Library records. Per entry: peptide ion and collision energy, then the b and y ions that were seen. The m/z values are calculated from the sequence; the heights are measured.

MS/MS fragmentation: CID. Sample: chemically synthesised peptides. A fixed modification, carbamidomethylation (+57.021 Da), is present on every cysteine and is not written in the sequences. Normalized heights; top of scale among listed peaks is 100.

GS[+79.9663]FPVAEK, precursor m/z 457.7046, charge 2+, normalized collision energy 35
147.1128 14 y1
223.6341 2 y4 2+
225.0271 6 b2
272.1605 7 y5 2+
276.1554 33 y2
345.6947 6 y6 2+
347.1925 7 y3
372.0955 10 b3
429.1939 100 y7 2+
446.2609 8 y4
469.1483 2 b4
543.3137 25 y5
568.2167 6 b5
639.2538 19 b6
690.3821 11 y6
768.2964 9 b7

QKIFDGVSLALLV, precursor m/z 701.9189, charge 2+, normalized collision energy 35
231.1703 12 y2
257.1608 4 b2
344.2544 5 y3
370.2449 8 b3
415.2915 5 y4
494.7767 3 b9 2+
517.3133 8 b4
528.3755 3 y5
530.2953 10 b10 2+
586.8373 37 b11 2+
615.4076 27 y6
632.3402 9 b5
637.8896 8 y12 2+
643.3793 100 b12 2+
689.3617 10 b6
714.4760 4 y7
771.4974 24 y8
788.4301 15 b7
875.4622 6 b8
886.5244 4 y9
988.5462 10 b9
1033.5928 4 y10
1059.5834 11 b10
1146.6769 3 y11
1172.6674 35 b11
1285.7515 2 b12

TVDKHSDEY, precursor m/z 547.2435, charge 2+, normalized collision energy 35
182.0812 8 y1
201.1234 18 b2
311.1237 10 y2
316.1503 8 b3
392.1852 13 b7 2+
426.1507 2 y3
444.2453 2 b4
447.1854 27 y7 2+
456.7065 92 b8 2+
496.7196 9 y8 2+
513.1827 7 y4
581.3042 5 b5
650.2416 14 y5
668.3362 21 b6
778.3366 33 y6
783.3632 17 b7
893.3635 100 y7
912.4058 12 b8

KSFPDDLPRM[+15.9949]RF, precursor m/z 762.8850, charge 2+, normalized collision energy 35
418.2340 4 y6 2+
475.7475 8 y7 2+
575.2824 29 b5
581.7873 8 y9 2+
655.3215 8 y10 2+
680.3455 38 b11 2+
690.3093 100 b6
698.8375 21 y11 2+
722.3766 46 y5
835.4607 75 y6
950.4877 17 y7

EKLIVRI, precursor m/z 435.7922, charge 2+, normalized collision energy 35
132.1019 2 y1
258.1448 8 b2
288.2030 24 y2
307.2234 1 y5 2+
370.2449 23 b6 2+
371.2289 43 b3
387.2714 59 y3
484.3130 4 b4
500.3555 59 y4
583.3813 1 b5
613.4396 100 y5
739.4825 4 b6